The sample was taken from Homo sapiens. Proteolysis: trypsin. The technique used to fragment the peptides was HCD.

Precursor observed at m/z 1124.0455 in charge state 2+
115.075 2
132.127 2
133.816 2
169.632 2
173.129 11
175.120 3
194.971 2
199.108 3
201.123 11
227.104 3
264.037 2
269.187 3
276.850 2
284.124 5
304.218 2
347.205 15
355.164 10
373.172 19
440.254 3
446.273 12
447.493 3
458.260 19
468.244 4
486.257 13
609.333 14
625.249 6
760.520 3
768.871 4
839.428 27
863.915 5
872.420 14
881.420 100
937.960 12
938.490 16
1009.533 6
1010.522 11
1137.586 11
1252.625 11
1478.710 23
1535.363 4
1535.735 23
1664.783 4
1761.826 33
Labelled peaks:
175.120: y1
347.205: y3
446.273: y4
609.333: y5
839.428: y7
938.490: y8
1009.533: y9
1137.586: y10
1252.625: y11
1478.710: y13
1535.735: y14
1664.783: y15
1761.826: y16
881.420: y16^2
937.960: y17^2
201.123: b2
373.172: b4
486.257: b5
872.420: y16-H2O^2
355.164: b4-H2O
468.244: b5-H2O
173.129: a2
458.260: a5
199.108: int(PE-CO)
227.104: int(PE)
284.124: int(PEG)
625.249: int(PEGPED)
Best match: SLGDLPEGPEDQAVTEYVATR [very strong]
Theoretical neutral mass: 2246.0703 Da
Mass error: +2.7 ppm
Explained intensity: 89%
Bonds covered: 15 of 20
Source protein: Mitogen-activated protein kinase 15 (MAPK15, Q8TD08)
Taxon: Homo sapiens
Observed mass: 2246.076 Da
Residues whose order the peaks leave open: S1-L2, G3-D4, P9-E10, T15-E16, A19-T20